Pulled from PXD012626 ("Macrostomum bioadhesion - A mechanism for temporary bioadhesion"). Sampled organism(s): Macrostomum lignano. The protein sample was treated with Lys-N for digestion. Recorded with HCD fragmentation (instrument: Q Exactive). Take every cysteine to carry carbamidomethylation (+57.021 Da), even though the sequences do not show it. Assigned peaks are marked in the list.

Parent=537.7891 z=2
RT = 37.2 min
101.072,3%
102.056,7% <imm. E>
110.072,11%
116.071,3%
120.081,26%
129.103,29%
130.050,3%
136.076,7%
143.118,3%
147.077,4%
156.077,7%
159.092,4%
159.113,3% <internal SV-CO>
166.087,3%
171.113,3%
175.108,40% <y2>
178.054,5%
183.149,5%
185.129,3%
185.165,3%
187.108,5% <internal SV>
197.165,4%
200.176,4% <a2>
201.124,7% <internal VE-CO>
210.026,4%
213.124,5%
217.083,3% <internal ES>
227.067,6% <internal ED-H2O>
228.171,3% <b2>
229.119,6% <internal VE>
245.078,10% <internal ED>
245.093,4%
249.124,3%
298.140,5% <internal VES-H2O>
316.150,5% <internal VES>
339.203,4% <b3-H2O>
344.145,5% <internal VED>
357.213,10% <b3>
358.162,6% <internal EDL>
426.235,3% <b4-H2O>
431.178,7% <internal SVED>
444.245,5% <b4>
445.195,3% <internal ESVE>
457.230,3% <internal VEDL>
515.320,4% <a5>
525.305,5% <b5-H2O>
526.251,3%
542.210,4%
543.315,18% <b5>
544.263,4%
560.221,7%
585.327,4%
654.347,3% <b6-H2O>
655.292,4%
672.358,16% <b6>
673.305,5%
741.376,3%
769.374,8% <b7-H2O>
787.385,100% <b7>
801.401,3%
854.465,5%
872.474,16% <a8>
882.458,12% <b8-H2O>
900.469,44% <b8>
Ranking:
1. KVESVEDLVG (secure, 99%)
Monoisotopic mass: 1073.5605 Da | Explained intensity: 67% | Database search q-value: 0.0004 | Precursor neutral mass: 1073.564 Da